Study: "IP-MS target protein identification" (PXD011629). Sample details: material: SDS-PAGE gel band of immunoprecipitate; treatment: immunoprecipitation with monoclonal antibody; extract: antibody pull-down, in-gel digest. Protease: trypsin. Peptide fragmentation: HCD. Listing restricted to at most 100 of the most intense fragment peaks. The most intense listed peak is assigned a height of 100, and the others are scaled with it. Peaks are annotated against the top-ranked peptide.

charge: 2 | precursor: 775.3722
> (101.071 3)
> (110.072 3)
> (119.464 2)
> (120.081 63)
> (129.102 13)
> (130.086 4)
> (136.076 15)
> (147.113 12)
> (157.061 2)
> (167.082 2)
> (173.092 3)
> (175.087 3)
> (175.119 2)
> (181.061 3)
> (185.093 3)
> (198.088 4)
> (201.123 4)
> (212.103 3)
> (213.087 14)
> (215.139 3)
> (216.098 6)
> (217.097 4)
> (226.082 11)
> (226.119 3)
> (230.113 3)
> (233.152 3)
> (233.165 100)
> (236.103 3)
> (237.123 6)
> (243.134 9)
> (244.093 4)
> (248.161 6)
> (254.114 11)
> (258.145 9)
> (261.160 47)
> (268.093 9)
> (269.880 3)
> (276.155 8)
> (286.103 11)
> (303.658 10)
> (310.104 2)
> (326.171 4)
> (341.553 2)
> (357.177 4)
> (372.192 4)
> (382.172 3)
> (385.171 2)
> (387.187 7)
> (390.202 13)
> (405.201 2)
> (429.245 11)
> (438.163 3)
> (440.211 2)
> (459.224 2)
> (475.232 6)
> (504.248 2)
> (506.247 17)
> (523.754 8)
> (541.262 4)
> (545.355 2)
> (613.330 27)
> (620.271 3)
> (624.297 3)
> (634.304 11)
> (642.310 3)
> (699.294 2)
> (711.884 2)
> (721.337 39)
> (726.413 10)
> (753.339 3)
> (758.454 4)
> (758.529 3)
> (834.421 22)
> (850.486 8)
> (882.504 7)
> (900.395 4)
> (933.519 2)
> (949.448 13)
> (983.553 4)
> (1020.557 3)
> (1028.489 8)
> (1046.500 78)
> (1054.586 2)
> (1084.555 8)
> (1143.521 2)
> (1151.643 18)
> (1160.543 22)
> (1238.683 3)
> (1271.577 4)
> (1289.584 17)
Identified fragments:
147.113	y1 +K
276.155	y2 +E
405.201	y3 +E
506.247	y4 +T
634.304	y5 +Q
721.337	y6 +S
834.421	y7 +L
949.448	y8 +D
475.232	y8(2+)
1046.500	y9 +P
523.754	y9(2+)
1160.543	y10 +N
1289.584	y11 +E
261.160	b2 +FL
390.202	b3 +E
504.248	b4 +N
129.102	y1-H2O
130.086	y1-NH3
258.145	y2-H2O
387.187	y3-H2O
1028.489	y9-H2O
1143.521	y10-NH3
1271.577	y11-H2O
372.192	b3-H2O
699.294	b6-NH3
233.165	a2
185.093	internal PD-CO
198.088	internal SQ-H2O
201.123	internal LS
212.103	internal NP
213.087	internal PD
215.139	internal LE-CO
216.098	internal SQ
226.082	internal EN-H2O
230.113	internal QT
243.134	internal LE
244.093	internal EN
326.171	internal PDL
357.177	internal LEN
440.211	internal NPDL
541.262	internal PDLSQ
642.310	internal PDLSQT
101.071	imm. Q
120.081	imm. F
Ranking: {"FLENPDLSQTEEK": "confident"}
Modified residues: none
Precursor error: -0.6 ppm
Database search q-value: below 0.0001
Taxon: Homo sapiens
Observed mass: 1548.730 Da
Residues the ladder does not order: F1-L2